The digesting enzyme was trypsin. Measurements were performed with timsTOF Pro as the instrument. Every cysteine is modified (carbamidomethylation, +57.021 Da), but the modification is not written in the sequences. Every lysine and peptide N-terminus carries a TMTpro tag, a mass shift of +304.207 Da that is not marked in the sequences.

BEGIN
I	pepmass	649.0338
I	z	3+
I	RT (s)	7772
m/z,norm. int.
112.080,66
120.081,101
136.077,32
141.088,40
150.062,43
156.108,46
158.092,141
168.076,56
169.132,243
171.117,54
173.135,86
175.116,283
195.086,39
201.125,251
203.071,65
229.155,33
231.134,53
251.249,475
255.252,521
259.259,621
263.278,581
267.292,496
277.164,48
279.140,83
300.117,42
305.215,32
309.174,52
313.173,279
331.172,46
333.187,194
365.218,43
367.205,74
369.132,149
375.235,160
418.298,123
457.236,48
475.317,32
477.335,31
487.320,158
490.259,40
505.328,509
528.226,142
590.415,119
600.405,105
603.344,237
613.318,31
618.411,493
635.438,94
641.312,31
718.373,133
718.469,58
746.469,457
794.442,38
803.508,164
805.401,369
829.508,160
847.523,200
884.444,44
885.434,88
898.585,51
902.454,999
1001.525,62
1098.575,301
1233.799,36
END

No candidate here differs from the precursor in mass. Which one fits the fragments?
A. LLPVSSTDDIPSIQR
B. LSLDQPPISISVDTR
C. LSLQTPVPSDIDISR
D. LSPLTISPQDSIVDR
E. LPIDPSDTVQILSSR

Candidate C, LSLQTPVPSDIDISR.

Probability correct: 99%
Marked peaks: 175.116: y1 | 375.235: y3 | 490.259: y4 | 603.344: y5 | 718.373: y6 | 805.401: y7 | 902.454: y8 | 1001.525: y9 | 1098.575: y10 | 418.298: b1 | 505.328: b2 | 618.411: b3 | 746.469: b4 | 847.523: b5 | 158.092: y1-17 | 884.444: y8-18 | 885.434: y8-17 | 487.320: b2-18 | 600.405: b3-18 | 829.508: b5-18 | 477.335: a2 | 590.415: a3 | 300.117: int. PSD | 528.226: int. PSDID | 641.312: int. PSDIDI | 305.215: whole tag